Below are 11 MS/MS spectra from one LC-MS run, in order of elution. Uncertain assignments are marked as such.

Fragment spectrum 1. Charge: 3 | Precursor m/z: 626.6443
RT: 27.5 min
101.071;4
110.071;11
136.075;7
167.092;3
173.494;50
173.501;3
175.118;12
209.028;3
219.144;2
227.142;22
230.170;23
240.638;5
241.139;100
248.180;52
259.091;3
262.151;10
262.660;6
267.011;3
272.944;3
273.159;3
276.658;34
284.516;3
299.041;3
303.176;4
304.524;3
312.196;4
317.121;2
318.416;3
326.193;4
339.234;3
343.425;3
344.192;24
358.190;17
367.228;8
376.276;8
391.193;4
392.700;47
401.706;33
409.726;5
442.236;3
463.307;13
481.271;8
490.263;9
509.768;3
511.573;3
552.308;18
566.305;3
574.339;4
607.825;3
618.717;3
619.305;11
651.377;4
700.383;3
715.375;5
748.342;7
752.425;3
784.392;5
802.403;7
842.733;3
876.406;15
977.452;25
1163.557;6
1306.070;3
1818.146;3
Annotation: 175.118 y1 | 262.151 y2 | 391.193 y3 | 490.263 y4 | 619.305 y5 | 748.342 y6 | 876.406 y8 | 977.452 y9 | 1163.557 y11 | 481.271 b2 | 241.139 b2++ | 552.308 b3 | 276.658 b3++ | 715.375 b4 | 358.190 b4++ | 802.403 b5 | 401.706 b5++ | 784.392 b5-H2O | 392.700 b5-H2O++ | 442.236 b6-H2O++ | 259.091 EE internal | 110.071 imm(H) | 136.075 imm(Y) | 230.170 tag ion
Proposed peptide: [TMT6plex]-GH[Carbamidomethyl]AYSVTGAEEVESR (confidence 0.75)
Measured neutral mass: 1876.911 Da

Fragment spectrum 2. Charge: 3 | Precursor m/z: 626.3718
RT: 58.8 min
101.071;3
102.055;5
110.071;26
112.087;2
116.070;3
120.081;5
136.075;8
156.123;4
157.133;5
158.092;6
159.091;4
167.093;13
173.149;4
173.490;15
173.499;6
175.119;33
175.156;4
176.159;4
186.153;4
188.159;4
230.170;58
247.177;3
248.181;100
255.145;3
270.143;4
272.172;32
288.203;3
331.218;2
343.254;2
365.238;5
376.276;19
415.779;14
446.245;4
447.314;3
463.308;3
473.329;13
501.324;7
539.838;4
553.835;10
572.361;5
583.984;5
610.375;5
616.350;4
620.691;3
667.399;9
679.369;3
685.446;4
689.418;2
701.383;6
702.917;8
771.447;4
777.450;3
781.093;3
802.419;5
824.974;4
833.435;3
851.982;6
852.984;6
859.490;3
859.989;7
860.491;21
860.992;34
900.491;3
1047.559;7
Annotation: 175.119 y1 | 771.447 y7 | 900.491 y8 | 1047.559 y9 | 415.779 b3++ | 553.835 b5++ | 610.375 b6++ | 667.399 b7++ | 702.917 b8++ | 158.092 y1-NH3 | 620.691 precursor-NH3+++ | 102.055 imm(E) | 112.087 imm(R-NH3) | 120.081 imm(F) | 230.170 tag ion
Proposed peptide: [TMT6plex]-KK[TMT6plex]DFELNALNAR (confidence 0.65); alternatively K[TMT6plex]K[TMT6plex]DFELNALNAR (confidence 0.25)
Same sequence; the site is what is uncertain.
Measured neutral mass: 1876.094 Da

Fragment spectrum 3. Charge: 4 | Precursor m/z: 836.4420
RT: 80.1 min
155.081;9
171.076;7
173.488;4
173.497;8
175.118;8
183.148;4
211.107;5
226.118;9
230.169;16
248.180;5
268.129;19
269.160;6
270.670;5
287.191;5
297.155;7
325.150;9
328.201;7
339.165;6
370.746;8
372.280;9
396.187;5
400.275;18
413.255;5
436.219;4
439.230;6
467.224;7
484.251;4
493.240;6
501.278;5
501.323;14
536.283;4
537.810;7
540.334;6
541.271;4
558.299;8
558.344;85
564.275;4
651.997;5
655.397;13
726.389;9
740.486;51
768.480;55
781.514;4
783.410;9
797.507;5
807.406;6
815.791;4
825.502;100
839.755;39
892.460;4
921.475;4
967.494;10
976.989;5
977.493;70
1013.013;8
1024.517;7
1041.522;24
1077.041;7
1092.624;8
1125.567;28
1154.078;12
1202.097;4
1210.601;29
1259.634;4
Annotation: 740.486 y5 | 370.746 y5++ | 797.507 y6 | 287.191 b1 | 230.169 tag ion
Proposed peptide: [TMT6plex]-GDAGAPGAPGSQGAPGLQGMPGERGAAGLPGPK[TMT6plex] as its M+1 isotope (confidence 0.35)
Measured neutral mass: 3341.739 Da (M+1 peak)

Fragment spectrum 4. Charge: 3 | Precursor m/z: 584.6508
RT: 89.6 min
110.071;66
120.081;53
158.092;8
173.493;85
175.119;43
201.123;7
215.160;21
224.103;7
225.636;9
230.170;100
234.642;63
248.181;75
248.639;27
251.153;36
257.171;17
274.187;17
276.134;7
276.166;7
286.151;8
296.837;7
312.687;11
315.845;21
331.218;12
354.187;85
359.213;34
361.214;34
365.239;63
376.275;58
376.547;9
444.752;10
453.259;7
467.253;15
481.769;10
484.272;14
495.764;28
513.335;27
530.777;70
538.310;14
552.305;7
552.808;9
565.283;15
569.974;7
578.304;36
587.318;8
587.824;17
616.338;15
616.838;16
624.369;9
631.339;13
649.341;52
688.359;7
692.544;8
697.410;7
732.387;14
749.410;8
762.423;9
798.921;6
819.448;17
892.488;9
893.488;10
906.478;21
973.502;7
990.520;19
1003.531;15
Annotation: 175.119 y1 | 578.304 y5 | 649.341 y6 | 762.423 y7 | 819.448 y8 | 906.478 y9 | 1003.531 y10 | 251.153 b2++ | 749.410 b4 | 467.253 b6++ | 990.520 b7 | 495.764 b7++ | 552.305 b8++ | 587.824 b9++ | 616.338 b10++ | 158.092 y1-NH3 | 286.151 y2-NH3 | 484.272 b2-NH3 | 631.339 b3-NH3 | 732.387 b4-NH3 | 973.502 b7-NH3 | 276.134 GAF internal | 120.081 imm(F) | 230.170 tag ion | 552.808 b8++ M+1 | 616.838 b10++ M+1
Proposed peptide: [TMT6plex]-RDFTPSGIAGAFQR (confidence 0.99)
Mass error: -0.7 ppm
Explained intensity: 38%
Measured neutral mass: 1750.931 Da
Cleavage: one end was not made by the enzyme

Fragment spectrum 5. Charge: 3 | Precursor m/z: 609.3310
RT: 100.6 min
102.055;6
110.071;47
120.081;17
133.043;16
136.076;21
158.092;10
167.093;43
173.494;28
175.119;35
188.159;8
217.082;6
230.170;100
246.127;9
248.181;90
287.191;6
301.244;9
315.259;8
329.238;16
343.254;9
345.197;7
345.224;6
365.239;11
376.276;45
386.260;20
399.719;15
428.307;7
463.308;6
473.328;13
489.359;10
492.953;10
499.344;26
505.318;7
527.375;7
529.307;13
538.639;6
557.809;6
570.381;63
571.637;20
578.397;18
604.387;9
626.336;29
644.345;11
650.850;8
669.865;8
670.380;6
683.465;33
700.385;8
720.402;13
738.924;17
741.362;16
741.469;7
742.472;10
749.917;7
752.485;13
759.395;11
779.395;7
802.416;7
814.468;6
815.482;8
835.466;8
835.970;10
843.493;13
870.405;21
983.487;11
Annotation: 175.119 y1 | 626.336 y5 | 741.362 y6 | 870.405 y7 | 983.487 y8 | 287.191 b1 | 386.260 b2 | 499.344 b3 | 570.381 b4 | 683.465 b5 | 843.493 b6 | 158.092 y1-NH3 | 102.055 imm(E) | 110.071 imm(H) | 133.043 imm(C(cam)) | 230.170 tag ion
Proposed peptide: [TMT6plex]-GVIALC[Carbamidomethyl]IEDGSIH[Carbamidomethyl]R (confidence 0.70)
Measured neutral mass: 1824.971 Da

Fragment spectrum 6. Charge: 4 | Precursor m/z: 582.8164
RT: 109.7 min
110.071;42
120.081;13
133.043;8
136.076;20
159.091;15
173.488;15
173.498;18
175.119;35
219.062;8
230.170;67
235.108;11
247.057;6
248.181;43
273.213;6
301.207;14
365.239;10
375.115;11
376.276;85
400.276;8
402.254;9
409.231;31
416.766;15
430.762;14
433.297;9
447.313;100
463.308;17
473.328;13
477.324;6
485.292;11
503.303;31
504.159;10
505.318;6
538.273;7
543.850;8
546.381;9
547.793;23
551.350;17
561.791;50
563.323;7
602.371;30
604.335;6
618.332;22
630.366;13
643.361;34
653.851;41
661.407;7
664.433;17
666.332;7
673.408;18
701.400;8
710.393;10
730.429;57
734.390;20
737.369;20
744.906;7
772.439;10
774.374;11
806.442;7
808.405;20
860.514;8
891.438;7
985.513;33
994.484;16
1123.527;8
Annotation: 376.276 y1 | 447.313 y2 | 546.381 y3 | 661.407 y4 | 301.207 b1 | 400.276 b2 | 643.361 b5 | 985.513 b9 | 561.791 b10++ | 618.332 b11++ | 653.851 b12++ | 710.393 b13++ | 891.438 b16++ | 744.906 b14-H2O++ | 273.213 a1 | 110.071 imm(H) | 133.043 imm(C(cam)) | 230.170 tag ion
Proposed peptide: [TMT6plex]-AVAGDLGGDHLALSC[Carbamidomethyl]DVAK[TMT6plex] as its M+1 isotope (confidence 0.99)
Explained intensity: 43%
Measured neutral mass: 2327.236 Da (M+1 peak)

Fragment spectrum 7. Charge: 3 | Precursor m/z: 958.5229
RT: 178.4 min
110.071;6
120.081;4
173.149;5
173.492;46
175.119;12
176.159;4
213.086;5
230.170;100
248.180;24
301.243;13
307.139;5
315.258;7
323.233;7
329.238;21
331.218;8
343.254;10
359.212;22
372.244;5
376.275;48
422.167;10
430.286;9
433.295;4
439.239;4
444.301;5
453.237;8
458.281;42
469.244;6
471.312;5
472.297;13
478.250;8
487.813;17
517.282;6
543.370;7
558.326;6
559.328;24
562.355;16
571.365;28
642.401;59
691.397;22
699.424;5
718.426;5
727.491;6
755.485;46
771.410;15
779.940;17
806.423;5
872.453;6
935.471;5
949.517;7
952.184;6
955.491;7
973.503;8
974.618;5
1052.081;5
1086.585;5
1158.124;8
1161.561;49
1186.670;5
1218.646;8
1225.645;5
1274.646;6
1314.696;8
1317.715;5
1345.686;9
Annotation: 376.275 y1 | 323.233 y3++ | 974.618 y6 | 487.813 y6++ | 779.940 y11++ | 359.212 b1 | 472.297 b2 | 559.328 b3 | 771.410 b5 | 872.453 b6 | 973.503 b7 | 1086.585 b8 | 1314.696 b10 | 1186.670 y8-NH3 | 955.491 b7-H2O | 331.218 a1 | 444.301 a2 | 952.184 precursor-H2O+++ | 230.170 tag ion
Proposed peptide: [TMT6plex]-EISPDTTLLDLQNNDISELRK[TMT6plex] as its M+1 isotope (confidence 0.70); alternatively [TMT6plex]-EISPDTTLLDLQ[Deamidated]NNDISELRK[TMT6plex] (confidence 0.10); alternatively [TMT6plex]-EISPDTTLLDLQN[Deamidated]NDISELRK[TMT6plex] (confidence 0.05)
Measured neutral mass: 2872.547 Da (M+1 peak)

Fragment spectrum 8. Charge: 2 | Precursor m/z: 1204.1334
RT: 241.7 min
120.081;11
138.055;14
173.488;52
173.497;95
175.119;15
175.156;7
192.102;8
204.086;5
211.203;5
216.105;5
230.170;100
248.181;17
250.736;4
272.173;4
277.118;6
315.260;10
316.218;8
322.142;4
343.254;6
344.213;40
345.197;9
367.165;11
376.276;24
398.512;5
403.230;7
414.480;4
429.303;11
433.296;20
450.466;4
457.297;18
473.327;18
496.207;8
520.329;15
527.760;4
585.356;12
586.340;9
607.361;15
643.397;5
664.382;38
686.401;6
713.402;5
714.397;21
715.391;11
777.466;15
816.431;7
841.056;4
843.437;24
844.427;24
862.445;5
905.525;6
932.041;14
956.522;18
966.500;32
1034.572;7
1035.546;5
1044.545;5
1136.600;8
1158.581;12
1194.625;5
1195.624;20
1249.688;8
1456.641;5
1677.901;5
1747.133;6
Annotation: 376.276 y1 | 433.296 y2 | 520.329 y3 | 607.361 y4 | 664.382 y5 | 777.466 y6 | 1035.546 y8 | 1136.600 y9 | 1249.688 y10 | 344.213 b1 | 457.297 b2 | 585.356 b3 | 714.397 b4 | 843.437 b5 | 956.522 b6 | 1158.581 b8 | 316.218 a1 | 429.303 a2 | 686.401 a4 | 1195.624 precursor-NH3++ | 230.170 tag ion
Proposed peptide: [TMT6plex]-NLQEEISDLTEQ[Deamidated]LGSSGK[TMT6plex] (confidence 0.50)
Measured neutral mass: 2406.252 Da

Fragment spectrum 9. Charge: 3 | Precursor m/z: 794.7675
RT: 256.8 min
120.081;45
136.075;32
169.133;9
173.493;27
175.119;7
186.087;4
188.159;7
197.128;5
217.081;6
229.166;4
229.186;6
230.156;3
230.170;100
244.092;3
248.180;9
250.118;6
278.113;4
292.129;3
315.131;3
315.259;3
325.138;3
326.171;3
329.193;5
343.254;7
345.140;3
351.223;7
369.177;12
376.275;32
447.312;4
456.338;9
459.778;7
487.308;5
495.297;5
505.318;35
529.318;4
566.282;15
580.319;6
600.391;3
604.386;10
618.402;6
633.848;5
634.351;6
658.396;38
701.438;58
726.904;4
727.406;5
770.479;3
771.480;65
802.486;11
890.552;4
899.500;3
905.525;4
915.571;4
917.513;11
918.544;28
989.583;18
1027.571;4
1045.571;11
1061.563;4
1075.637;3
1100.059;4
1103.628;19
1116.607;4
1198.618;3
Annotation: 376.275 y1 | 505.318 y2 | 604.386 y3 | 701.438 y4 | 351.223 y4++ | 802.486 y5 | 917.513 y6 | 1045.571 y8 | 1116.607 y9 | 343.254 b1 | 456.338 b2 | 658.396 b4 | 771.480 b5 | 918.544 b6 | 989.583 b7 | 1103.628 b8 | 487.308 y2-H2O | 899.500 y6-H2O | 315.259 a1 | 890.552 a6 | 1075.637 a8 | 169.133 PV-CO internal | 186.087 AN internal | 197.128 PV internal | 217.081 DT internal | 244.092 GAD internal | 250.118 NY-CO internal | 278.113 NY internal | 292.129 YAG internal | 315.131 AGAD internal | 326.171 PVE internal | 345.140 GADT internal | 120.081 imm(F) | 136.075 imm(Y) | 230.170 tag ion
Proposed peptide: [TMT6plex]-LLSN[Deamidated]LFANYAGADTPVEK[TMT6plex] (confidence 0.98)
Mass error: -3.3 ppm
Explained intensity: 77%
Measured neutral mass: 2381.281 Da

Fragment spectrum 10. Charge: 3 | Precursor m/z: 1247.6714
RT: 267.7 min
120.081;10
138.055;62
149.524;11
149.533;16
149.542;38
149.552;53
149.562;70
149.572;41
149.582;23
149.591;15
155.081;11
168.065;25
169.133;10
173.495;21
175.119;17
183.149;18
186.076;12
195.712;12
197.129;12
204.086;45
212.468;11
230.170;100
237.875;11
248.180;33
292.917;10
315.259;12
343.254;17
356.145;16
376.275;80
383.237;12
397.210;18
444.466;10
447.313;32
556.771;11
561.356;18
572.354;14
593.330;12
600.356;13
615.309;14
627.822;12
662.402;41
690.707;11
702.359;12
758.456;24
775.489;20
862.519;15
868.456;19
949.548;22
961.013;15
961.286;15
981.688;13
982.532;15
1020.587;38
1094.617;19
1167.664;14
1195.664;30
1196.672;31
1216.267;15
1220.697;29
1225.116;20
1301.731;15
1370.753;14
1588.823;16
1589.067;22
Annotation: 376.275 y1 | 447.313 y2 | 561.356 y3 | 662.402 y4 | 775.489 y5 | 862.519 y6 | 949.548 y7 | 1020.587 y8 | 1220.697 y10 | 615.309 b5 | 868.456 b8 | 1094.617 b10 | 1195.664 b11 | 758.456 y5-NH3 | 1167.664 a11 | 397.210 PLAD internal | 230.170 tag ion | 1196.672 b11 M+1
Proposed peptide: SLREEGPVILTPLADTIAEEGDTISLASSITNAK[TMT6plex] (confidence 0.90)
Mass error: -0.3 ppm
Explained intensity: 39%
Measured neutral mass: 3739.992 Da

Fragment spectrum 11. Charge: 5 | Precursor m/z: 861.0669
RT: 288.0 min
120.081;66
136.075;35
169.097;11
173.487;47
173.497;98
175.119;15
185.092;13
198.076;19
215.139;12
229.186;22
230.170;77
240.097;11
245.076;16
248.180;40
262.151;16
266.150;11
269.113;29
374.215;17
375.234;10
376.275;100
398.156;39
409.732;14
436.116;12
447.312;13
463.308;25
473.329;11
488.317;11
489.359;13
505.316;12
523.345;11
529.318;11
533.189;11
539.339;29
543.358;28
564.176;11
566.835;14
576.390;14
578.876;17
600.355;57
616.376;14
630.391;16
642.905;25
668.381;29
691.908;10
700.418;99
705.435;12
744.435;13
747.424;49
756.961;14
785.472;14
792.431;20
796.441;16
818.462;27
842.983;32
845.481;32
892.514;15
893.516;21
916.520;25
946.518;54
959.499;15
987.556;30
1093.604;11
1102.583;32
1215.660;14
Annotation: 376.275 y1 | 539.339 y2 | 668.381 y3 | 796.441 y4 | 959.499 y5 | 543.358 b6++ | 578.876 b7++ | 642.905 b8++ | 700.418 b9++ | 756.961 b10++ | 785.472 b11++ | 842.983 b12++ | 893.516 b13++ | 691.908 b9-NH3++ | 136.075 imm(Y) | 230.170 tag ion
Proposed peptide: [TMT6plex]-K[TMT6plex]IVTGQAQDLGDTTTLEDPSVISEILSAYQEYK[TMT6plex] as its M+1 isotope (confidence 0.90)
Explained intensity: 34%
Measured neutral mass: 4300.298 Da (M+1 peak)

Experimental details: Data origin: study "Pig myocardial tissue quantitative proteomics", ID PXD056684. This one is from Sus scrofa domesticus. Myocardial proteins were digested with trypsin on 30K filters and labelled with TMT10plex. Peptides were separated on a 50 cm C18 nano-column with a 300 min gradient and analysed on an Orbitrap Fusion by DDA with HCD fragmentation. Protease for the digest: trypsin. The instrument was Orbitrap Fusion, and the fragmentation method was HCD.